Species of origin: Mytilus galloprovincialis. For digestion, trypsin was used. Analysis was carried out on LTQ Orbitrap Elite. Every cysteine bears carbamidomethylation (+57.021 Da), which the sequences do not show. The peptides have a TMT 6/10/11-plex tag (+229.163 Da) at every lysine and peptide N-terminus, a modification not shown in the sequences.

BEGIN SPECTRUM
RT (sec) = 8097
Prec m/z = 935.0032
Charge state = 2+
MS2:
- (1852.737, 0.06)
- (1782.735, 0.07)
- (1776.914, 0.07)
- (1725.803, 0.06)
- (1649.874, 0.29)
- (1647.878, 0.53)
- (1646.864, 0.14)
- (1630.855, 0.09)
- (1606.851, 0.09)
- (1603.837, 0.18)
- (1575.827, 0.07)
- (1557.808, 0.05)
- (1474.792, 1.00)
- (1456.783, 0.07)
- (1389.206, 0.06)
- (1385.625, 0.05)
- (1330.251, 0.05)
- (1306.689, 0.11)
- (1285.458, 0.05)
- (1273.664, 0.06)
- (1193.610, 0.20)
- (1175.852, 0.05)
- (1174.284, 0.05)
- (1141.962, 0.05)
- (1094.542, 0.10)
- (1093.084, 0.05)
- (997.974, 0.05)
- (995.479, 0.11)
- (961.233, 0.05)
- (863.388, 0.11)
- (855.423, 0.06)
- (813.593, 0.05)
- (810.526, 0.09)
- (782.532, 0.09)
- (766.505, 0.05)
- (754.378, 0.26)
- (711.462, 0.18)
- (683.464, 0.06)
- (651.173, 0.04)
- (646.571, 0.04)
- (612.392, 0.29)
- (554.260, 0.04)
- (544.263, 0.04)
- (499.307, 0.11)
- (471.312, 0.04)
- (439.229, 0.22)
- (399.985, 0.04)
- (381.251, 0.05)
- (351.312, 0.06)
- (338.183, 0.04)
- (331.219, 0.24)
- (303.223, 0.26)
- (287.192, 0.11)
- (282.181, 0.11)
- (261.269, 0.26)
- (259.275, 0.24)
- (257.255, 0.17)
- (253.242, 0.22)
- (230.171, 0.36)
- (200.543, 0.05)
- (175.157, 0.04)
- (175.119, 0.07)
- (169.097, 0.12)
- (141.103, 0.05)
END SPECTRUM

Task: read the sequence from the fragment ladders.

For precursor m/z 935.0032 and charge 2+: neutral mass 1867.992 Da.

Stepping through the y ions from the C-terminus, beginning from water plus a proton (19.018):
y1 175.119: +156.101 = R
y2 338.183: +163.064 = Y
y3 439.229: +101.046 = T
y4 554.260: +115.031 = D
y6 754.378: +200.118 = a gap that may be L/I + S, or T + V (this step gives no order)
y7 855.423: +101.045 = T
From the end of the y ladder to the whole peptide (MH+): 1013.58 = an unresolved gap

b series, read from the N-terminus, beginning at a proton (1.007):
b1 331.219: +330.212 = T with the terminal +229.16
b3 499.307: +168.088 = a gap that may be A + P (this step gives no order)
b4 612.392: +113.085 = L/I
b5 711.462: +99.070 = V
b6 810.526: +99.064 = V

Given the precursor mass, the b ion at 810.526 and the y ion at 855.423 break bonds that are 204.06 apart: a gap that may be G + M(+15.99) (this step gives no order)

So far the sequence reads T<168.088>LVV<204.06>T<200.118>DTYR, with masses in place of the unread parts. Leu and Ile weigh the same, so both are written L.

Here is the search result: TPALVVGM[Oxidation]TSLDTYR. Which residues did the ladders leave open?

- PA: calculated 168.090, observed 168.088
- GM[Oxidation]: calculated 204.057, observed 204.06
- SL: calculated 200.116, observed 200.118
The peptide's calculated mass is 1867.992 Da.

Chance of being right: 99%
Ion assignments: y1 (175.119), whole tag (230.171), int. PAL (282.181), a1 (303.223), b1 (331.219), y2 (338.183), int. PALV (381.251), y3 (439.229), a3 (471.312), b3 (499.307), y4 (554.260), b4 (612.392), a5 (683.464), b5 (711.462), y6 (754.378), a6 (782.532), b6 (810.526), y7 (855.423), y9-64 (995.479), y11-64 (1193.610), y14-64 (1474.792)